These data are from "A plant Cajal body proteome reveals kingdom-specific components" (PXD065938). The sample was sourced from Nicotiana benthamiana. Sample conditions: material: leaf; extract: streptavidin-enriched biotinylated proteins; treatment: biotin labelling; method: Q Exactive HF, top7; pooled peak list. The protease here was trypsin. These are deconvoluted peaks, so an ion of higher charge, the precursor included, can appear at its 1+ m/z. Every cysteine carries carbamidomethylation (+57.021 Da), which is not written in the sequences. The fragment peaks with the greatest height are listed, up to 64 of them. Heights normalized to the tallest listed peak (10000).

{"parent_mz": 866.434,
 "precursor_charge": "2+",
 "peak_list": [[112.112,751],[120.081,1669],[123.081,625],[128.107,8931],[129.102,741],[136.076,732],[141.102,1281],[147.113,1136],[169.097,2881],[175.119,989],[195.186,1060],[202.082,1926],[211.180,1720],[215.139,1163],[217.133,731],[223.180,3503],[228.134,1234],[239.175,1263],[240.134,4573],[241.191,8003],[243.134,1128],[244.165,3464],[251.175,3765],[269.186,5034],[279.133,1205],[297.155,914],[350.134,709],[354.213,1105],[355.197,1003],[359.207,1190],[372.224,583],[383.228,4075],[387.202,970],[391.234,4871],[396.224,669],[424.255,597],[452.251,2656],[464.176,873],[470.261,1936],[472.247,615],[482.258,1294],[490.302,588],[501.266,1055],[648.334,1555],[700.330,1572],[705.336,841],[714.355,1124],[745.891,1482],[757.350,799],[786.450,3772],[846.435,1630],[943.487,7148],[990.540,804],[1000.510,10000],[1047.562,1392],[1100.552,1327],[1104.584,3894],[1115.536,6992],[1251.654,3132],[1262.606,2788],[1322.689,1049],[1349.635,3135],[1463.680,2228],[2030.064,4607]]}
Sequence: (ac)-LLNSFDGPPTFEQPK
Probability: 0.80
Could also be: n/a
Ions assigned: y9 at 1000.510, a1 at 128.107, a2 at 241.191, y8 at 943.487, y10 at 1115.536, b2 at 269.186, b3 at 383.228, b2-18 at 251.175, y2 at 244.165, y12 at 1349.635, y11 at 1262.606, b4-18 at 452.251, y13 at 1463.680, b4 at 470.261, int NS at 202.082, immonium F at 120.081, y7 at 846.435, int PPTFEQ at 700.330, y5 at 648.334, int LN at 228.134, y1 at 147.113, y3-18 at 354.213, y4 at 501.266, y3-17 at 355.197, int NSFD at 464.176, y1-18 at 129.102, int SFD at 350.134, y8^2 at 472.247, y3 at 372.224